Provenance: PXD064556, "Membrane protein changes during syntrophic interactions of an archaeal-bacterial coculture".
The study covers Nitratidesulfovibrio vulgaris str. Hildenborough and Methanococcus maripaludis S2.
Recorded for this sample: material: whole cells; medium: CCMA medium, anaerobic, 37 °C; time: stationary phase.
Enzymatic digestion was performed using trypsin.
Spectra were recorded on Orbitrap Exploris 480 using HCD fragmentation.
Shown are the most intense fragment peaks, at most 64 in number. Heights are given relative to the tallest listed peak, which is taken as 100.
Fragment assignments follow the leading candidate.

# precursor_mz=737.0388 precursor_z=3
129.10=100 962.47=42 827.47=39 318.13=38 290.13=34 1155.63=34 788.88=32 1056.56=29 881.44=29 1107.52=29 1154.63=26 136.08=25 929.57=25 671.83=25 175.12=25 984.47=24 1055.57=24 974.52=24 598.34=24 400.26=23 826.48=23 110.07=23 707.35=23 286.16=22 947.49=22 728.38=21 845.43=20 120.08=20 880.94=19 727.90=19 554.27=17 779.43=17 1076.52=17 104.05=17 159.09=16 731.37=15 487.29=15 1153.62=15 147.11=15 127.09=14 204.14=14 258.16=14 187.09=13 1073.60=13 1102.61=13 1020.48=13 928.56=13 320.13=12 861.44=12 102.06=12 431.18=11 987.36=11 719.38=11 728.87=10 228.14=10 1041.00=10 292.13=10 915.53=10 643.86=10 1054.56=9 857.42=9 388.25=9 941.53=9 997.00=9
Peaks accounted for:
* 175.12 = y1
* 947.49 = y8
* 1076.52 = y9
* 984.47 = y16++
* 1041.00 = y17++
* 857.42 = b7
* 1020.48 = b8
* 731.37 = parent-NH3+++
* 102.06 = imm E
* 136.08 = imm Y
Possible sequences:
1. KLEEELDYLEGSKEELER (90%)
2. VWYALYAPSGNGQPTTDGRR (5%)
PTMs: none | Chemical formula: C95H153N23O37 | Calculated mass: 2208.0798 Da | Precursor mass error: +6.7 ppm | Intensity explained: 13% | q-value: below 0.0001 | From protein: Chromosome partition protein Smc (smc1, Q6LXF4) | Residues: 765-782 | Measured neutral mass: 2208.095 Da
Probable second peptide in the scan: MWVNNPELSPVGK/2 at m/z 735.88, with y1 147.11, y2 204.14, b2 318.13, y4 400.26, y5 487.29, y10 1054.56, y11 1153.62